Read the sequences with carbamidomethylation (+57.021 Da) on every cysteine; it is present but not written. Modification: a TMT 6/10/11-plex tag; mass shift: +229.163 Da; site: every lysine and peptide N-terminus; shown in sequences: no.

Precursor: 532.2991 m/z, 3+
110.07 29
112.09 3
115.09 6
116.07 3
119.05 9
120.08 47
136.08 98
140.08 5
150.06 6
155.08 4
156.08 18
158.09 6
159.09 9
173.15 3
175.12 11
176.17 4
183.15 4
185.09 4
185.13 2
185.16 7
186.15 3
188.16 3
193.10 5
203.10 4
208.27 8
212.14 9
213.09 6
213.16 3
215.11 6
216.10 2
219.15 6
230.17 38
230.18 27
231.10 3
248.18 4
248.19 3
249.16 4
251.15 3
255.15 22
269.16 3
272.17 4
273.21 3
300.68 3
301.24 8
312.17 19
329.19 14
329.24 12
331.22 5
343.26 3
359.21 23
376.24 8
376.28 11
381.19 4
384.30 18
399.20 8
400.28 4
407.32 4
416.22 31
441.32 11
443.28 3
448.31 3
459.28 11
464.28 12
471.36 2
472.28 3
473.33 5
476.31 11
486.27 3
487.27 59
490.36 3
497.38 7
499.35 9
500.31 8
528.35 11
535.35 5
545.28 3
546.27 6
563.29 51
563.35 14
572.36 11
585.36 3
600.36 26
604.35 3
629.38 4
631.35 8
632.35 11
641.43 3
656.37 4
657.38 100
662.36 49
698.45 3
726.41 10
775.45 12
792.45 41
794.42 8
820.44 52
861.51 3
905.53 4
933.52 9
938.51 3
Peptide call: EQLGYIVFSGPR
Confidence: 99%
Competing matches: none
PTMs: only the fixed ones; Formula: C71[13C]4H116N17[15N]O20; Calculated monoisotopic mass: 1593.8718 Da; Error: +2.3 ppm; Backbone bonds with an ion: 11 of 11
Explained peaks: 175.12 [y1+]; 272.17 [y2+]; 329.19 [y3+]; 416.22 [y4+]; 563.29 [y5+]; 662.36 [y6+]; 775.45 [y7+]; 938.51 [y8+]; 359.21 [b1+]; 487.27 [b2+]; 600.36 [b3+]; 657.38 [b4+]; 820.44 [b5+]; 933.52 [b6+]; 158.09 [y1-NH3+]; 255.15 [y2-NH3+]; 312.17 [y3-NH3+]; 399.20 [y4-NH3+]; 545.28 [y5-H2O+]; 546.27 [y5-NH3+]; 331.22 [a1+]; 459.28 [a2+]; 572.36 [a3+]; 629.38 [a4+]; 792.45 [a5+]; 905.53 [a6+]; 155.08 [internal-GP]; 185.16 [internal-IV-CO]; 213.16 [internal-IV]; 112.09 [R-NH3 immonium]; 120.08 [F immonium]; 136.08 [Y immonium]; 230.17 [cleaved tag]

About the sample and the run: The biological material was derived from Homo sapiens. Experimental condition: run type: fraction series; material: cells; fraction: 5. Digest: trypsin. The mass spectrometer used was Q Exactive HF, with HCD as the fragmentation method.